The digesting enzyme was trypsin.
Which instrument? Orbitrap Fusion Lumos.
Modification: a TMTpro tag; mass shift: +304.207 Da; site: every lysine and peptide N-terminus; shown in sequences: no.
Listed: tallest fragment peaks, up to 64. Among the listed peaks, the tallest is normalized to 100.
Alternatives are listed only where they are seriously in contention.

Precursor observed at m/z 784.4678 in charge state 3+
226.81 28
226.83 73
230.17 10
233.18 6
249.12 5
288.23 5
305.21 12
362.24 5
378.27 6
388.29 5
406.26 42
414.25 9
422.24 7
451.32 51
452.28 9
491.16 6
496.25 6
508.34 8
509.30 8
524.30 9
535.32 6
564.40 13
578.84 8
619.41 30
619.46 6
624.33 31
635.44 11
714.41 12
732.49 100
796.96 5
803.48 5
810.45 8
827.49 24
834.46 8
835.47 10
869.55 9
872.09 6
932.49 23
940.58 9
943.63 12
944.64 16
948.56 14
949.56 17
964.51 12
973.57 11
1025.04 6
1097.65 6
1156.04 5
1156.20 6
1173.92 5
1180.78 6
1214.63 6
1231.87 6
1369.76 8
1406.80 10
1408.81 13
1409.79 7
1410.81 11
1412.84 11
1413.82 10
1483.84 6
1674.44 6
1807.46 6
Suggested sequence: TPPGGLLQSVDLHPAIK
Assignment confidence: 0.99
Modifications: only the fixed ones | Monoisotopic mass: 2350.3870 Da | Mass error: -2.3 ppm | Explained intensity: 39% | Backbone bonds with an ion: 11 of 16 | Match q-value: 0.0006 | Precursor neutral mass: 2350.382 Da | Residues whose order the peaks leave open: P2-G5, Q8-V10
Peaks accounted for:
ion	m/z
whole tag	305.21
a1	378.27
b1	406.26
PPGGL internal	422.24
y1	451.32
PPGGLL internal	535.32
y2	564.40
y3	635.44
b5	714.41
y4	732.49
b13^2+	810.45
b6	827.49
y5	869.55
b7	940.58
y16^2+	973.57
y7	1097.65
b11	1369.76